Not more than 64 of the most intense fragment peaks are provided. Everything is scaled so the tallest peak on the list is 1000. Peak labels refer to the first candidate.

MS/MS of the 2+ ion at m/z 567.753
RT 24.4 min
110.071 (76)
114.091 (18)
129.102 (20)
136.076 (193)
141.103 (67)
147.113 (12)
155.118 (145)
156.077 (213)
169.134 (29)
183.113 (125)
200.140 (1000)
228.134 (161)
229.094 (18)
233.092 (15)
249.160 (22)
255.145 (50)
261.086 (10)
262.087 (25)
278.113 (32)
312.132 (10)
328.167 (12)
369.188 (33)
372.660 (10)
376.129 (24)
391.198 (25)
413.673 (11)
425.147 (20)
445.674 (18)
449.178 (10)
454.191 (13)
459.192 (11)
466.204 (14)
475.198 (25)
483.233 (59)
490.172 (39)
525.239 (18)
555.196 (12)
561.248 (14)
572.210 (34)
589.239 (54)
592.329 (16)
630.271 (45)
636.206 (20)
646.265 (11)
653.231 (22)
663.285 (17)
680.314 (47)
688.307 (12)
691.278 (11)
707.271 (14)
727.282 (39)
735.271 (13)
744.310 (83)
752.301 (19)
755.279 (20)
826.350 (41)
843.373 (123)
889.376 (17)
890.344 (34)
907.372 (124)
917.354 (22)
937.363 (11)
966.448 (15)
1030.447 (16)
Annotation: immonium H at 110.07, immonium Y at 136.08, y1 at 156.08, a2 at 200.14, b2 at 228.13, internal NN at 229.09, y2 at 255.15, internal NM(+15.99) at 262.09, internal YN at 278.11, y3 at 369.19, y6^2 at 372.66, internal NM(+15.99)N at 376.13, b3 at 391.20, internal YNM(+15.99) at 425.15, y7-NH3^2 at 445.67, y7^2 at 454.19, y4-NH3 at 466.20, internal M(+15.99)NNV at 475.20, y4 at 483.23, internal NM(+15.99)NN at 490.17, y5 at 630.27, y6-CH4SO at 680.31, y6-NH3 at 727.28, y6 at 744.31, y7-CH4SO at 843.37, y7-NH3 at 890.34, y7 at 907.37
Peptide candidates:
1) NIYNM(+15.99)NNVH | 0.99
Modifications: oxidation on M5
Elemental formula: C47H71N15O16S
From protein: Merozoite surface protein MSA180 (PF3D7_1014100, Q8IJQ4)
Taxon: Plasmodium falciparum
Observed mass: 1133.491 Da
Residues whose order the peaks leave open: N1-I2

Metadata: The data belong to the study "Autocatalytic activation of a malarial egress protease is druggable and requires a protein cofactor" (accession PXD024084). The sample was obtained from Plasmodium falciparum 3D7. The study examines how the malaria parasite egress protease SERA6 is activated at egress. Internally HA-tagged SERA6 (SERA6-mTAP) was immunoprecipitated from schizonts sampled over the course of egress. Coomassie-stained gel bands were analysed by peptide mapping to define the processed SERA6 species and co-purifying proteins. Sample details: material: schizonts (in human erythrocytes); extract: anti-HA immunoprecipitate, SDS-PAGE gel band; fraction: gel band J. The digesting enzyme was trypsin. Precursors were fragmented using HCD; instrument: Orbitrap Fusion Lumos.